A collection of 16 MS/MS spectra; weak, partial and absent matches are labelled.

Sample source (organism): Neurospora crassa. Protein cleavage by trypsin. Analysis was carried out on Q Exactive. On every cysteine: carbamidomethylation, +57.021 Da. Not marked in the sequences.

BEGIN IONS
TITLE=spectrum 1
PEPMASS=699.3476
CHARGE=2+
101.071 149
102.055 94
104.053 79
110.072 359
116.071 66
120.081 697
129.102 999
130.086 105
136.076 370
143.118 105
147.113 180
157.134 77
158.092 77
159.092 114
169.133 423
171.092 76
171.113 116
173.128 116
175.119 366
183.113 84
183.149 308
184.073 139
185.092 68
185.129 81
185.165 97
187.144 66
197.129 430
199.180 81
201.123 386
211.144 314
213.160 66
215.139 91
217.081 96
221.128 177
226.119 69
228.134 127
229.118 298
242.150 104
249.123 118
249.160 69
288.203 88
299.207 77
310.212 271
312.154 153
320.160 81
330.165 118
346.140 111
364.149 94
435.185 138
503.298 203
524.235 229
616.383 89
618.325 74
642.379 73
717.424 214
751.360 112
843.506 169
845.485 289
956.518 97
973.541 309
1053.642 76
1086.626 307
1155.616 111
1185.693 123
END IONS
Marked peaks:
524.235 y4
751.360 y7 +GGI
229.118 b2 +ID
330.165 b3 +T
312.154 b3-H2O
201.123 a2
120.081 F immonium
Sequences that fit:
- IDTFAVGGIKFDD, fairly confident

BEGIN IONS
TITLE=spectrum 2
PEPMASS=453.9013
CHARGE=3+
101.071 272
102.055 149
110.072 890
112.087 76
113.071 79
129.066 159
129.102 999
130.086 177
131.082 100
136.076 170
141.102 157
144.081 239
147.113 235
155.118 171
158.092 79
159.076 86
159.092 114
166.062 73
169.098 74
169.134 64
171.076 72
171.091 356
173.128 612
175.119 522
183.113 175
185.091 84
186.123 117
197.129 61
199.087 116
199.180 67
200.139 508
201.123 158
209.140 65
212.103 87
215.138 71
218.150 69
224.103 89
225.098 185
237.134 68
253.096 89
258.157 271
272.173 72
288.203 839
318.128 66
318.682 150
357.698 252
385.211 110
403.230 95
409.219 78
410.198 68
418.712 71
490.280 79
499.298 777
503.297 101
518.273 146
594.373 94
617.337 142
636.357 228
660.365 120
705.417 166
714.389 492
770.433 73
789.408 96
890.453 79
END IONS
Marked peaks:
175.119 y1 +R
288.203 y2 +I
403.230 y3 +D
660.365 y5 +EK
789.408 y6 +E
890.453 y7 +T
158.092 y1-NH3
200.139 a2
102.055 E immonium
112.087 R-NH3 immonium
Sequences that fit:
- NIGANTEEKDIR, confident

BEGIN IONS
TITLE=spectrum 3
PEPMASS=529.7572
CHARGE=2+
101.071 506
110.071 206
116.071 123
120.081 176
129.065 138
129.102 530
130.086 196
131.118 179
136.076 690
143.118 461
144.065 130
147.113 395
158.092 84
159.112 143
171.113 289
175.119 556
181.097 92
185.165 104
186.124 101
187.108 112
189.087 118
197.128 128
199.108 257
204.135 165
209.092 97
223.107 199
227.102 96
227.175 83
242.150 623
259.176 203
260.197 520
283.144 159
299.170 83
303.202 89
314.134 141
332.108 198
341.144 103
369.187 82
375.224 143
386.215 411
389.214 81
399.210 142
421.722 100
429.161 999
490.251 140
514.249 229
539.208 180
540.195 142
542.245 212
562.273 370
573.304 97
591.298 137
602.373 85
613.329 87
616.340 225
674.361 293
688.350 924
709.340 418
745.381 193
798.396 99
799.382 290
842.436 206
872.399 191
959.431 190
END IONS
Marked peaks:
175.119 y1 +R
389.214 y3 +VD
616.340 y5 +NI
745.381 y6 +E
842.436 y7 +P
421.722 y7++
314.134 b3 +DTP
158.092 y1-NH3
539.208 b5-H2O
540.195 b5-NH3
189.087 a2
Sequences that fit:
- DTPENIVDR, fairly confident

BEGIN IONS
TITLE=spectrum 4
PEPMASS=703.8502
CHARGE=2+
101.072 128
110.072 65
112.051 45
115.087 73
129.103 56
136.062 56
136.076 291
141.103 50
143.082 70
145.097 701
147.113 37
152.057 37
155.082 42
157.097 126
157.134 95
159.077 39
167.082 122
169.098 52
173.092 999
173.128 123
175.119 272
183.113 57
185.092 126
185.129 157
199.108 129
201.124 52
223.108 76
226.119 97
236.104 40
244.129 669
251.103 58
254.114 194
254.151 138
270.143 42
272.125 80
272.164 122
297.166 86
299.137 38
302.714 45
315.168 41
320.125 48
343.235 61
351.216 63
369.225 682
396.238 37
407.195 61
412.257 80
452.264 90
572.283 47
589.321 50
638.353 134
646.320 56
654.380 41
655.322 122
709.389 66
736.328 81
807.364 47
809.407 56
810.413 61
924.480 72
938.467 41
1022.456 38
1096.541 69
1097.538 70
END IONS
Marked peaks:
147.113 y1 +K
343.235 y3 +PV
736.328 y6 +PES[Phospho]
807.364 y7 +A
1022.456 y9 +SQ
185.129 b2 +LA
272.164 b3 +S
129.103 y1-H2O
412.257 y4-H3PO4
638.353 y6-H3PO4
709.389 y7-H3PO4
924.480 y9-H3PO4
254.151 b3-H2O
157.134 a2
101.072 Q immonium
Sequences that fit:
- LASLSQAPES[Phospho]PVK, fairly confident

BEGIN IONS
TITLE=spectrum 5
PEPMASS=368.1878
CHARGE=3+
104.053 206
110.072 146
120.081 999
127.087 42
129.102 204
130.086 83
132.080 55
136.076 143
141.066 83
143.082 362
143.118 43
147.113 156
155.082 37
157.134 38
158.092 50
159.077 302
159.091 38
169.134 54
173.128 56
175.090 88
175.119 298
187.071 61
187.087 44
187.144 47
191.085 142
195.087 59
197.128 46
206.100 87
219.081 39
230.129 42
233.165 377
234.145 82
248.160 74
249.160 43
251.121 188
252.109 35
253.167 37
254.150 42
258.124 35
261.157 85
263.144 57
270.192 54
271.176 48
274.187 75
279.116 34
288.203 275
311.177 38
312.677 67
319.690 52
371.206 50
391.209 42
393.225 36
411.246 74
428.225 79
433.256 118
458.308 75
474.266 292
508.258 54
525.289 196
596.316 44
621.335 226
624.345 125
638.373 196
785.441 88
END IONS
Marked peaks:
175.119 y1 +R
274.187 y2 +V
411.246 y3 +H
525.289 y4 +N
638.373 y5 +L
319.690 y5++
785.441 y6 +F
393.225 y6++
187.071 b2 +DA
158.092 y1-NH3
508.258 y4-NH3
311.177 y5-NH3++
159.077 a2
233.165 FL-CO internal
251.121 MF-CO internal
252.109 NH internal
261.157 FL internal
279.116 MF internal
104.053 M immonium
110.072 H immonium
120.081 F immonium
Sequences that fit:
- DAMFLNHVR, confident

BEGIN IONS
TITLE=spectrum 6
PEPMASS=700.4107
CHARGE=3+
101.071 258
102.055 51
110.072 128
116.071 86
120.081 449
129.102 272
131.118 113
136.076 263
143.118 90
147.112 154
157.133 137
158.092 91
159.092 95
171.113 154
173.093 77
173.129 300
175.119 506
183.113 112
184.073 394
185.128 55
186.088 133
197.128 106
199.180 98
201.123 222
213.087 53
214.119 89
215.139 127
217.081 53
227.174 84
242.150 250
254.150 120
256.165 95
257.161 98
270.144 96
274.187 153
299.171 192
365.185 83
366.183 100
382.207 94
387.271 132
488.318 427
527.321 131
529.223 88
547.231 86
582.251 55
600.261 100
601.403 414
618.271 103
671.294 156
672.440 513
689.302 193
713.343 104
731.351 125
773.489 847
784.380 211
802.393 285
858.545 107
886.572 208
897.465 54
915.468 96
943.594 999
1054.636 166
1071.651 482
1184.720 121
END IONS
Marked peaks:
175.119 y1 +R
274.187 y2 +V
387.271 y3 +L
488.318 y4 +T
601.403 y5 +L
672.440 y6 +A
773.489 y7 +T
886.572 y8 +L
943.594 y9 +G
1071.651 y10 +Q
201.123 b2 +IS
731.351 b8
802.393 b9 +A
158.092 y1-NH3
257.161 y2-NH3
527.321 y10-H2O++
183.113 b2-H2O
270.144 b3-H2O
713.343 b8-H2O
784.380 b9-H2O
897.465 b10-H2O
173.129 a2
143.118 GL-CO internal
157.133 AL-CO internal
171.113 GL internal
173.093 TA internal
185.128 AL internal
186.088 QG internal
197.128 LT-H2O internal
199.180 LL-CO internal
214.119 AAA internal
215.139 LT internal
217.081 SE internal
227.174 LL internal
242.150 LQ internal
256.165 AAL internal
299.171 LQG internal
101.071 Q immonium
102.055 E immonium
Sequences that fit:
- ISSETAAAALLQGLTALTLVR, confident

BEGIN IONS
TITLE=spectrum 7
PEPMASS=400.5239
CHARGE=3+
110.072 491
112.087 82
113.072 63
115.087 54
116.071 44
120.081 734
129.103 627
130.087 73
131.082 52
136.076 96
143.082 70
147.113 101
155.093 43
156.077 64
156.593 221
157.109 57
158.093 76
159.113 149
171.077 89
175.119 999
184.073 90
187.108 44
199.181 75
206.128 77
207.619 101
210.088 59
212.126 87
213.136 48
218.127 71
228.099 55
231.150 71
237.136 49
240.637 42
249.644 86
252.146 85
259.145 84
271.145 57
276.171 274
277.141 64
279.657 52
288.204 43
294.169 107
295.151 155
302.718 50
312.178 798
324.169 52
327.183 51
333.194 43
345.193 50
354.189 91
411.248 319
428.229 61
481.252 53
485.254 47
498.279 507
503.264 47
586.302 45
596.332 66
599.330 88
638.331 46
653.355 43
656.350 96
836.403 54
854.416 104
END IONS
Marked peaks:
175.119 y1 +R
312.178 y2 +H
156.593 y2++
411.248 y3 +V
206.128 y3++
498.279 y4 +S
249.644 y4++
599.330 y5 +T
656.350 y6 +G
276.171 b2 +KF
157.109 y1-H2O
158.093 y1-NH3
294.169 y2-H2O
295.151 y2-NH3
481.252 y4-NH3
240.637 y4-H2O++
638.331 y6-H2O
259.145 b2-NH3
345.193 b3-H3PO4
503.264 b5-H3PO4
159.113 SV-CO internal
187.108 SV internal
237.136 VH internal
324.169 SVH internal
110.072 H immonium
112.087 R-NH3 immonium
120.081 F immonium
Sequences that fit:
- KFS[Phospho]TGTSVHR, leaning
- KFST[Phospho]GTSVHR, doubtful

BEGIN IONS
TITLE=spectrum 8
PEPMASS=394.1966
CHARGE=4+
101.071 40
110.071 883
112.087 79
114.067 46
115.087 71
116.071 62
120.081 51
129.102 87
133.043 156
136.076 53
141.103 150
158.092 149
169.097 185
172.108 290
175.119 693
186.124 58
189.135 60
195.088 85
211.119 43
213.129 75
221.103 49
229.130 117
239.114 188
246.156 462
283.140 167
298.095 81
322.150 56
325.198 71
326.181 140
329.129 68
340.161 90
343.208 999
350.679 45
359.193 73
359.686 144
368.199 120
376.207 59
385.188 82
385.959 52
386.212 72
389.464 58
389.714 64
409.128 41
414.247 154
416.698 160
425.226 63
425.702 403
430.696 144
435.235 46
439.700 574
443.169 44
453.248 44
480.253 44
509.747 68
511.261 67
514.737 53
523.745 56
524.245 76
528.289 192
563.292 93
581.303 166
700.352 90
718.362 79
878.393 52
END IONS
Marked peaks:
175.119 y1 +R
246.156 y2 +A
343.208 y3 +P
172.108 y3++
414.247 y4 +A
528.289 y5 +N
239.114 b2 +HT
340.161 b3 +T
453.248 b4 +I
581.303 b5 +Q
718.362 b6 +H
359.686 b6++
878.393 b7 +C
439.700 b7++
523.745 b9++ +PA
158.092 y1-NH3
229.130 y2-NH3
325.198 y3-H2O
326.181 y3-NH3
511.261 y5-NH3
221.103 b2-H2O
322.150 b3-H2O
435.235 b4-H2O
563.292 b5-H2O
700.352 b6-H2O
350.679 b6-H2O++
430.696 b7-H2O++
514.737 b9-H2O++
211.119 a2
141.103 PA-CO internal
169.097 PA internal
283.140 PAN internal
298.095 HC internal
329.129 CPA internal
443.169 CPAN internal
480.253 TIQH internal
101.071 Q immonium
110.071 H immonium
112.087 R-NH3 immonium
133.043 C(cam) immonium
Sequences that fit:
- HTTIQHCPANAPAR, confident

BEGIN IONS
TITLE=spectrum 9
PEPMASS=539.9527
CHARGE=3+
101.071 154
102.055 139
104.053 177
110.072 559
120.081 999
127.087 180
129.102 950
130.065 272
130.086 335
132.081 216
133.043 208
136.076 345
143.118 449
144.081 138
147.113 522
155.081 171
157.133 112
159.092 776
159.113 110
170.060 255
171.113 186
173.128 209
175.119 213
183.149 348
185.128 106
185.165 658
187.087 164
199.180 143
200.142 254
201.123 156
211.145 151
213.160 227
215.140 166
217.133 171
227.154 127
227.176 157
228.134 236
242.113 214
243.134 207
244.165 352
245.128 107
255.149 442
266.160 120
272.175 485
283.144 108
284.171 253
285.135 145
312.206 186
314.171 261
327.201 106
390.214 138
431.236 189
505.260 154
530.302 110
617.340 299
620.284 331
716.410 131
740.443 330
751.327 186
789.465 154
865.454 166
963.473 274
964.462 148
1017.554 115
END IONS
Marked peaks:
147.113 y1 +K
244.165 y2 +P
505.260 y5 +SSS
620.284 y6 +D
751.327 y7 +M
213.160 b2 +LV
129.102 y1-H2O
130.086 y1-NH3
314.171 y3-NH3
185.165 a2
101.071 Q immonium
104.053 M immonium
Sequences that fit:
- LVQSLVNLMDSSSPK, fairly confident
Probable co-eluting peptide: WLSGPLSCVSVFHK [z=3] - y2 284.171, y3 431.236, y5 617.340, y6 716.410, y8 963.473

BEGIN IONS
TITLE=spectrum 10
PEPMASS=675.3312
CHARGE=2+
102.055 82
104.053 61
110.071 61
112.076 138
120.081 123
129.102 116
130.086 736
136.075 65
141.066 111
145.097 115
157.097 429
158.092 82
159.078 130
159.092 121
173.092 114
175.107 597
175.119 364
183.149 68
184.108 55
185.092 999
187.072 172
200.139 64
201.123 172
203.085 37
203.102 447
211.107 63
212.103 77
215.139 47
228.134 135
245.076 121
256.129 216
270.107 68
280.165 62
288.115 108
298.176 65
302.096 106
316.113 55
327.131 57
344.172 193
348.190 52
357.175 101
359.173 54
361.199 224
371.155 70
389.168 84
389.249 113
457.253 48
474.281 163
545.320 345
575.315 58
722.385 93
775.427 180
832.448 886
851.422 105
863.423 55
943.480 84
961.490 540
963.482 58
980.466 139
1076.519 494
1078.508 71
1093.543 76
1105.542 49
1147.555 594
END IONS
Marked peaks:
175.119 y1 +R
361.199 y2 +W
474.281 y3 +L
545.320 y4 +A
775.427 y6 +VM
832.448 y7 +G
961.490 y8 +E
1076.519 y9 +D
1147.555 y10 +A
203.102 b2 +TT
389.168 b4 +AD
158.092 y1-NH3
344.172 y2-NH3
457.253 y3-NH3
943.480 y8-H2O
185.092 b2-H2O
256.129 b3-H2O
371.155 b4-H2O
175.107 a2
129.102 GV-CO internal
145.097 TA-CO internal
157.097 GV internal
159.078 AD-CO internal
173.092 TA internal
187.072 AD internal
203.085 MA internal
245.076 DE internal
302.096 DEG internal
316.113 ADE internal
359.173 GVMA internal
102.055 E immonium
104.053 M immonium
159.092 W immonium
Sequences that fit:
- TTADEGVMALWR, confident

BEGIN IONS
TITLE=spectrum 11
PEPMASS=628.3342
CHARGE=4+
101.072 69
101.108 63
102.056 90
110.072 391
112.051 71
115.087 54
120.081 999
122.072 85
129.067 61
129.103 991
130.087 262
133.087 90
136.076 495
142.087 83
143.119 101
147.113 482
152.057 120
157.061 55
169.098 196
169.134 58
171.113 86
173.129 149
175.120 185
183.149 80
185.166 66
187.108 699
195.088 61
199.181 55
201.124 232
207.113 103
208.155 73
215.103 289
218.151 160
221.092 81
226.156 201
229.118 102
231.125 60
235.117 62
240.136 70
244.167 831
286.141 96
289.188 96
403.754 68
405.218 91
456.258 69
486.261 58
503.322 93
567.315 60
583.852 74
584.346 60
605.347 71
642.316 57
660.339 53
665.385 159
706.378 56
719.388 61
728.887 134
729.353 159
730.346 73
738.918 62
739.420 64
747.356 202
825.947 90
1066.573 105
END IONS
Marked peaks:
147.113 y1 +K
244.167 y2 +P
583.852 y11++
665.385 y12++ +Y
738.918 y13++ +F
825.947 y15++ +SS
486.261 b4
747.356 b7 +SSS
729.353 b13++
129.103 y1-H2O
130.087 y1-NH3
226.156 y2-H2O
235.117 b4-NH3++
642.316 b6-H2O
101.108 a1
102.056 E immonium
120.081 F immonium
136.076 Y immonium
739.420 y13++ isotope
Sequences that fit:
- KVEESSSISSFYLRPVDGATLPK, fairly confident

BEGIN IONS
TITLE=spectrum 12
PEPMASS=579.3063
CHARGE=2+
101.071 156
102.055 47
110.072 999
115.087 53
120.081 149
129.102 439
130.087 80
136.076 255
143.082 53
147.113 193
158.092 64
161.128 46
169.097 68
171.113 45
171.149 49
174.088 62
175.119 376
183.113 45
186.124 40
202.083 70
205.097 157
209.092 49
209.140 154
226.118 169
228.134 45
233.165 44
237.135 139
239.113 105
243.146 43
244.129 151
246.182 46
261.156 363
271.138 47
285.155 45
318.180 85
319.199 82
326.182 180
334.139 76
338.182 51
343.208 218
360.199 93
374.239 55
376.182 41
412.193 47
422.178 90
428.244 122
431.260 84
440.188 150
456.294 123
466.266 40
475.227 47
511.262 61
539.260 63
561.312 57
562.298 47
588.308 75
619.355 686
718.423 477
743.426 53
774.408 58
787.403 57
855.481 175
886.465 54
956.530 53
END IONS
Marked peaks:
175.119 y1 +R
343.208 y3 +PA
456.294 y4 +I
619.355 y5 +Y
718.423 y6 +V
855.481 y7 +H
428.244 y7++
956.530 y8 +T
202.083 b2 +NS
440.188 b4 +TH
539.260 b5 +V
158.092 y1-NH3
326.182 y3-NH3
422.178 b4-H2O
174.088 a2
412.193 a4
511.262 a5
169.097 PA internal
209.140 HV-CO internal
237.135 HV internal
239.113 TH internal
338.182 THV internal
110.072 H immonium
136.076 Y immonium
Sequences that fit:
- NSTHVYIPAR, confident

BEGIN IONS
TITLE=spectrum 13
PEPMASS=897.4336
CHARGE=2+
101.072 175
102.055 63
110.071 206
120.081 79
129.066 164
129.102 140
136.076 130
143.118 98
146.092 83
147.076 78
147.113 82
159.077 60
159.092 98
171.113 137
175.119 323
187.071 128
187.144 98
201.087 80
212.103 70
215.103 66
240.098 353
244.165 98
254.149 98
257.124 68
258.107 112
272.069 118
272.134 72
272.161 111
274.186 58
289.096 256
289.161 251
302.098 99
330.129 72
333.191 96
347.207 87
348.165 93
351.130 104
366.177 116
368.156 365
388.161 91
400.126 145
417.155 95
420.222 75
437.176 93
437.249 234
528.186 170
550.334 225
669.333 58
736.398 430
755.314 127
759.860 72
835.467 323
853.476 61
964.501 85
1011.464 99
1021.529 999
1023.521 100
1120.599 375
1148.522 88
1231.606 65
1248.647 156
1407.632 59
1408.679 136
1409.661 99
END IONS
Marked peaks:
175.119 y1 +R
274.186 y2 +V
437.249 y3 +Y
550.334 y4 +I
736.398 y6 +GE
835.467 y7 +V
964.501 y8 +E
1021.529 y9 +G
1120.599 y10 +V
1248.647 y11 +Q
1408.679 y12 +C
258.107 b2 +EQ
420.222 y3-NH3
759.860 y13-H2O++
240.098 b2-H2O
368.156 b3-H2O
528.186 b4-H2O
755.314 b6-H2O
102.055 a1
159.077 GE-CO internal
187.071 GE internal
257.124 QQ internal
289.096 QC internal
388.161 CQV internal
417.155 QQC internal
101.072 Q immonium
136.076 Y immonium
Sequences that fit:
- EQQCQVGEVGEIYVR, confident

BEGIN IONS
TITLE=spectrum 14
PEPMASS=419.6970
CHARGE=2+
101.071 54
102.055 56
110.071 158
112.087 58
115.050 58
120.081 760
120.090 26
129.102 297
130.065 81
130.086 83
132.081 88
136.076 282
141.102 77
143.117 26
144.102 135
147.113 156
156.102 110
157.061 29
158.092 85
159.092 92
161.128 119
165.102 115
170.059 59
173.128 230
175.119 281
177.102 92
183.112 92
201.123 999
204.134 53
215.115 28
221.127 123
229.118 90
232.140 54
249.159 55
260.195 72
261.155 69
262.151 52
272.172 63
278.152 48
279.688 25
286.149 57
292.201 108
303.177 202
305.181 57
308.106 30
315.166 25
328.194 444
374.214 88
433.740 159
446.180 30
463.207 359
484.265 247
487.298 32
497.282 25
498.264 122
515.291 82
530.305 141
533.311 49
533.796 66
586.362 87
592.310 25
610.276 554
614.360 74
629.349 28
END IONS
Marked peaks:
175.119 y1 +R
232.140 y2 +G
303.177 y3 +A
463.207 y4 +C
610.276 y5 +F
229.118 b2 +DI
158.092 y1-NH3
215.115 y2-NH3
286.149 y3-NH3
446.180 y4-NH3
201.123 a2
308.106 FC internal
112.087 R-NH3 immonium
120.081 F immonium
Sequences that fit:
- DIFCAGR, confident

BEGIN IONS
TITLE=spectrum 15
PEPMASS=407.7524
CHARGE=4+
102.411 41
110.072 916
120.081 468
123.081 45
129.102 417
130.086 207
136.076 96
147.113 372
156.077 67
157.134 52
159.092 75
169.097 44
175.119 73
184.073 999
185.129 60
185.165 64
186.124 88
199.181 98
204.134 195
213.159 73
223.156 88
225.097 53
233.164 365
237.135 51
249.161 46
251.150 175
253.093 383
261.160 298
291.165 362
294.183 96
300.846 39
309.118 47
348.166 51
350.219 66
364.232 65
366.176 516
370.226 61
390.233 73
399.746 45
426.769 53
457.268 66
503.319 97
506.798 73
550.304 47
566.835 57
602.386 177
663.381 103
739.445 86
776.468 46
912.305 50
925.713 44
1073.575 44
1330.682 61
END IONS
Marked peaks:
147.113 y1 +K
204.134 y2 +G
291.165 y3 +S
390.233 y4 +V
503.319 y5 +I
602.386 y6 +V
739.445 y7 +H
370.226 y7++
426.769 y8++ +L
366.176 b3 +LDH
663.381 b6 +ILA
776.468 b7 +I
129.102 y1-H2O
130.086 y1-NH3
186.124 y2-H2O
348.166 b3-H2O
350.219 LHV internal
364.232 HIL internal
110.072 H immonium
Sequences that fit:
- LDHILAILHVIVSGK, confident

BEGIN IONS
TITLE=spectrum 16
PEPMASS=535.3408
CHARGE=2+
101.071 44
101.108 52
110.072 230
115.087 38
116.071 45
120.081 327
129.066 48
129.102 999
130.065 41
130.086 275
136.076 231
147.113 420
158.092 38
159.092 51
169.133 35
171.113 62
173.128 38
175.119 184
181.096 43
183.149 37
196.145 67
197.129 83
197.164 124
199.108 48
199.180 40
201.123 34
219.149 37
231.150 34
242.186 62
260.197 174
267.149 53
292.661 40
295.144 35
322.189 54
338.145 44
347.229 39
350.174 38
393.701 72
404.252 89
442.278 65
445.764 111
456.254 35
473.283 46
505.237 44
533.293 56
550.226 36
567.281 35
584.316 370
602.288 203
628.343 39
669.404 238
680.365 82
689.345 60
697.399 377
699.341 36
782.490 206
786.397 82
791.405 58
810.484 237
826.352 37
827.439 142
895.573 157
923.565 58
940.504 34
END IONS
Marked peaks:
147.113 y1 +K
260.197 y2 +L
456.254 b4
584.316 b5 +Q
292.661 b5++
697.399 b6 +I
810.484 b7 +L
923.565 b8 +L
129.102 y1-H2O
130.086 y1-NH3
242.186 y2-H2O
669.404 a6
782.490 a7
895.573 a8
101.071 Q immonium
101.108 K immonium
Sequences that fit:
- RELGQILLK, confident